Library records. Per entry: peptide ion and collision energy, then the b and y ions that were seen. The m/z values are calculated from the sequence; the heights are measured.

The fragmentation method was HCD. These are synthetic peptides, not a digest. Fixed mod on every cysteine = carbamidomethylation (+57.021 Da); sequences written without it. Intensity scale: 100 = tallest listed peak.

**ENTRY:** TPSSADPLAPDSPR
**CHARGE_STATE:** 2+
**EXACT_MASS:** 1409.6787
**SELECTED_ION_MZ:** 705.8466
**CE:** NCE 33
m/z (Th) | Abundance | annotation
----- | ----- | -----
852.4574 | 100 | y(8)
571.2834 | 35 | y(5)
559.2358 | 23 | b(6)
359.2037 | 21 | y(3)
967.4843 | 18 | y(9)
199.1077 | 15 | b(2)
642.3206 | 15 | y(6)
1212.5854 | 13 | y(12)
1125.5535 | 9 | y(11)
1038.5215 | 8 | y(10)
655.3228 | 7 | y(13)++
286.1397 | 5 | b(3)
426.7323 | 5 | y(8)++
755.4046 | 5 | y(7)
373.1718 | 4 | b(4)
272.1717 | 3 | y(2)
444.2089 | 3 | b(5)
840.4098 | 3 | b(9)
175.1190 | 2 | y(1)
769.3727 | 2 | b(8)
474.2307 | 1 | y(4)

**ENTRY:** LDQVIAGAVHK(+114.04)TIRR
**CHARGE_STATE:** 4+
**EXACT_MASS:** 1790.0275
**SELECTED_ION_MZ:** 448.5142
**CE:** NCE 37
m/z (Th) | Abundance | annotation
----- | ----- | -----
611.8600 | 100 | y(10)++
668.4020 | 49 | y(11)++
576.3414 | 48 | y(9)++
175.1190 | 34 | y(1)
462.7780 | 19 | y(6)++
717.9362 | 16 | y(12)++
357.1768 | 14 | b(3)
229.1183 | 11 | b(2)
512.3121 | 9 | y(7)++
408.2424 | 7 | y(10)+++
547.8307 | 7 | y(8)++
456.2453 | 4 | b(4)
394.2485 | 3 | y(5)++
787.4897 | 3 | y(5)
924.5486 | 3 | y(6)

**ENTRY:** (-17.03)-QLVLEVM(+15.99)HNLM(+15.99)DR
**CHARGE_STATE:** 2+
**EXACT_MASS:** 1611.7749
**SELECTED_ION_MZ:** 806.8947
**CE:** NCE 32
m/z (Th) | Abundance | annotation
----- | ----- | -----
324.1918 | 100 | b(3)
437.2758 | 91 | b(4)
801.3672 | 70 | y(6)
566.3184 | 68 | b(5)
175.1190 | 52 | y(1)
664.3083 | 40 | y(5)
948.4026 | 36 | y(7)
645.3025 | 34 | y(10)++
524.2391 | 25 | y(8)++
588.7604 | 25 | y(9)++
1047.4711 | 25 | y(8)
1176.5135 | 20 | y(9)
550.2654 | 19 | y(4)
474.7049 | 17 | y(7)++
401.1872 | 16 | y(6)++
437.1813 | 15 | y(3)
290.1459 | 13 | y(2)
665.3868 | 12 | b(6)
694.8367 | 9 | y(11)++
1063.5240 | 7 | b(9)
1289.5977 | 7 | y(10)
1438.6705 | 5 | b(12)
225.1234 | 3 | b(2)

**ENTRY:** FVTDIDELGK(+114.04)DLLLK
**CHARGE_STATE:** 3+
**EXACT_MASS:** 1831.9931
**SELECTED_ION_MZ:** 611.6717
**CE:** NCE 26
m/z (Th) | Abundance | annotation
----- | ----- | -----
793.9354 | 100 | y(13)++
247.1441 | 22 | b(2)
900.5513 | 12 | y(7)
843.4696 | 10 | y(14)++
685.8981 | 8 | y(11)++
843.9510 | 8 | b(14)++
743.4116 | 7 | y(12)++
147.1128 | 4 | y(1)
260.1969 | 4 | y(2)
629.3561 | 4 | y(10)++
1013.6354 | 4 | y(8)
1257.7048 | 4 | y(10)
601.3920 | 3 | y(5)
348.1918 | 2 | b(3)
373.2809 | 2 | y(3)
450.7793 | 2 | y(7)++
486.3650 | 2 | y(4)
507.3213 | 2 | y(8)++
820.3723 | 2 | b(7)
1142.6780 | 2 | y(9)
422.2686 | 1 | y(6)++
571.8426 | 1 | y(9)++

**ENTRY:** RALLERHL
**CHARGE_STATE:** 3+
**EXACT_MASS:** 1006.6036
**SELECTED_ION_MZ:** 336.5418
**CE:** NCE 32
m/z (Th) | Abundance | annotation
----- | ----- | -----
341.2296 | 100 | b(3)
228.1455 | 70 | b(2)
370.2323 | 65 | b(6)++
554.3045 | 57 | y(4)
425.2619 | 30 | y(3)
454.3136 | 27 | b(4)
583.3562 | 27 | b(5)
269.1608 | 26 | y(2)
132.1019 | 22 | y(1)
667.3886 | 17 | y(5)
739.4573 | 14 | b(6)
438.7617 | 10 | b(7)++
426.2585 | 5 | y(7)++
334.1979 | 4 | y(5)++